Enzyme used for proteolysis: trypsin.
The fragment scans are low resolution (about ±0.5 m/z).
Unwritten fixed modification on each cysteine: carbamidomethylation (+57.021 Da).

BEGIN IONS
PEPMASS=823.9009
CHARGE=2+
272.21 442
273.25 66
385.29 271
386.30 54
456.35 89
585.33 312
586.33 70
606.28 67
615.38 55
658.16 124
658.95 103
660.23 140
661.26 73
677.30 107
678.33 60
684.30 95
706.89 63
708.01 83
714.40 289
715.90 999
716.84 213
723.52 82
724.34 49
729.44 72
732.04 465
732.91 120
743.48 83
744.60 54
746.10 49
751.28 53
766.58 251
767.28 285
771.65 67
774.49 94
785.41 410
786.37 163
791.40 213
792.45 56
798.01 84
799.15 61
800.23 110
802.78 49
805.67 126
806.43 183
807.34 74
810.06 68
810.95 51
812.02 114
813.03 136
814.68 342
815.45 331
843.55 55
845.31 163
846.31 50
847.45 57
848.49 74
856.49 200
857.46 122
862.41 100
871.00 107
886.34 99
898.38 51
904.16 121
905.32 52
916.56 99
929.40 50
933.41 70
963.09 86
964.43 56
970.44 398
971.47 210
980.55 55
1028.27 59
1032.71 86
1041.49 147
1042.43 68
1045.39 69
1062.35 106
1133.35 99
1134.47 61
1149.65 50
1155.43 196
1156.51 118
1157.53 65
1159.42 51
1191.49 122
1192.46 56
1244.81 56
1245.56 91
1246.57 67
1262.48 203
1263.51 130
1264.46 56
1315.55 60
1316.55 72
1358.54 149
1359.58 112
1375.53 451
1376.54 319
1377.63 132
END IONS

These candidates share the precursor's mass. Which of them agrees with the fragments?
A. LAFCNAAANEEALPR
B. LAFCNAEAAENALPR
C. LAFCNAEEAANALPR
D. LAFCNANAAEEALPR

LAFCNANAAEEALPR, choice D. The counts of b and y ions that match are 19 for A, 16 for B, 16 for C and 23 for D.

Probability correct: 99%
Annotated peaks: 272.21 -> y2; 385.29 -> y3; 386.30 -> y3 iso1; 456.35 -> y4; 585.33 -> y5; 586.33 -> y5 iso1; 606.28 -> b5; 660.23 -> b6-NH3; 661.26 -> b6-NH3 iso1; 677.30 -> b6; 678.33 -> b6 iso1; 714.40 -> y6; 732.04 -> y13(2+); 785.41 -> y7; 786.37 -> y7 iso1; 791.40 -> b7; 792.45 -> b7 iso1; 814.68 -> parent-H2O(2+); 845.31 -> b8-NH3; 846.31 -> b8-NH3 iso1; 856.49 -> y8; 857.46 -> y8 iso1; 862.41 -> b8; 933.41 -> b9; 970.44 -> y9; 971.47 -> y9 iso1; 1041.49 -> y10; 1042.43 -> y10 iso1; 1045.39 -> b10-NH3; 1062.35 -> b10; 1155.43 -> y11; 1156.51 -> y11 iso1; 1191.49 -> b11; 1192.46 -> b11 iso1; 1245.56 -> b12-NH3; 1246.57 -> b12-NH3 iso1; 1262.48 -> b12; 1263.51 -> b12 iso1; 1315.55 -> y12; 1358.54 -> b13-NH3; 1359.58 -> b13-NH3 iso1; 1375.53 -> b13; 1376.54 -> b13 iso1